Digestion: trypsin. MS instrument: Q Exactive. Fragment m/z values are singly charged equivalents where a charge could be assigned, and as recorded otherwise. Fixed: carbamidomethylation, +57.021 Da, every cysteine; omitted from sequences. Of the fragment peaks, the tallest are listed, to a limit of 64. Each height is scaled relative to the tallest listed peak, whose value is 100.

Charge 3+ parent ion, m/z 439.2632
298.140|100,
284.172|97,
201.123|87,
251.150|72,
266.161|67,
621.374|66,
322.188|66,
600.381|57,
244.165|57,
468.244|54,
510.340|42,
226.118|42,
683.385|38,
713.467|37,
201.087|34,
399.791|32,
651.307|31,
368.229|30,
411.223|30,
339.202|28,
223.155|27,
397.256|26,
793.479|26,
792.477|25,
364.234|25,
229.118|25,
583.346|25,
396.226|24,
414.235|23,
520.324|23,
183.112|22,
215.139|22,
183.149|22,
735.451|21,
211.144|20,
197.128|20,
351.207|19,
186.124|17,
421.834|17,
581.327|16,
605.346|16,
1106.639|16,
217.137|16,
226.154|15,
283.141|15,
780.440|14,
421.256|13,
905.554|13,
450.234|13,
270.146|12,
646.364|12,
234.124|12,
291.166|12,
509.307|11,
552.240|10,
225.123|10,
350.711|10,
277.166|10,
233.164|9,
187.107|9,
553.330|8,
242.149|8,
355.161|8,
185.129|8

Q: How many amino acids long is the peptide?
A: Number of residues: 12.

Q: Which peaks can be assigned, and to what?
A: 284.172: y2 +HK, 397.256: y3 +L, 510.340: y4 +L, 735.451: y6 +PQ, 368.229: y6^2, 792.477: y7 +G, 905.554: y8 +L, 211.144: b2 +LP, 411.223: b4 +AE, 581.327: b6 +LG, 266.161: y2-18, 621.374: y5-17, 183.149: a2, 553.330: a6, 283.141: internal GPQ, 298.140: internal PAE, 339.202: internal PQL, 364.234: internal LLH, 396.226: internal LGPQ, 468.244: internal PAELG

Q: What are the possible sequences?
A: LPAELGPQLLHK (confidence 99%)

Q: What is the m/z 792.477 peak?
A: The identity of the m/z 792.477 peak is y7: the last 7 residues (GPQLLHK), charge 1+.

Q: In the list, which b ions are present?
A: b2, b4 and b6.

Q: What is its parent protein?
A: COMM domain-containing protein 8 (COMMD8, Q9NX08), residues 15 to 26.

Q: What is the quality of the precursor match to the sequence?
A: +1.4 ppm, based on a calculated m/z of 439.2626.